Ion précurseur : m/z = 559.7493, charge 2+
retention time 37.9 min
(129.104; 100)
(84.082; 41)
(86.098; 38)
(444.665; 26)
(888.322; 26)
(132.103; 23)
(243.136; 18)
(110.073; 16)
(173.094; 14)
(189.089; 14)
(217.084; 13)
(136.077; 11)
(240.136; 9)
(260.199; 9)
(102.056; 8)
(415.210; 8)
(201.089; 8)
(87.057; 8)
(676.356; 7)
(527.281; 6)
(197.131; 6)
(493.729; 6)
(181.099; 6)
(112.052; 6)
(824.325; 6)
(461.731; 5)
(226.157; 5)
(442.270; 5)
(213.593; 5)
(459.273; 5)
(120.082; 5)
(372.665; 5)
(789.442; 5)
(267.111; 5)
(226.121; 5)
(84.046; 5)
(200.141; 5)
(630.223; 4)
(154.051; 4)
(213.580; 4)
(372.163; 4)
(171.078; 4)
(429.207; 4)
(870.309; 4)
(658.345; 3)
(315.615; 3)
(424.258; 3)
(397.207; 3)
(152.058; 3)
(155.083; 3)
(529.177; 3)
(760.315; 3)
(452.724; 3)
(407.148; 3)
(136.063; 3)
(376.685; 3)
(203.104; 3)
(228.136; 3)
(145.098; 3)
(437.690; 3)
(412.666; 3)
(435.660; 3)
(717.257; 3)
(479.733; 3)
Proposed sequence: HEM(+15.99)DTSNGVL [99%]
Formula: C44H71N13O19S
Monoisotopic mass: 1117.4710 Da
Intensity explained: 32%
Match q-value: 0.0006
Protein: Coronin-1C (CORO1C, Q9ULV4)
Residues: 260-269
Protein's organism: Homo sapiens
Precursor neutral mass: 1117.484 Da
Residues whose order the peaks leave open: H1-E2, M3-D4, N7-G8
Peak labels: 84.046 [imm E-H2O] | 86.098 [imm L/I] | 87.057 [imm N] | 102.056 [imm E] | 110.073 [imm H] | 132.103 [y1] | 267.111 [b2] | 315.615 [b5^2] | 407.148 [b7-H2O^2] | 435.660 [b8-H2O^2] | 444.665 [b8^2] | 529.177 [b4] | 630.223 [b5] | 717.257 [b6] | 824.325 [b8-CH4SO] | 870.309 [b8-H2O] | 888.322 [b8]

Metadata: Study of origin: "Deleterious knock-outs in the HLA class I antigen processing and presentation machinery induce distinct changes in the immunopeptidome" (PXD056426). Taxonomy: Homo sapiens. No digest: the peptides were measured without adding a protease. Fragmentation by HCD; spectra measured on Q Exactive HF.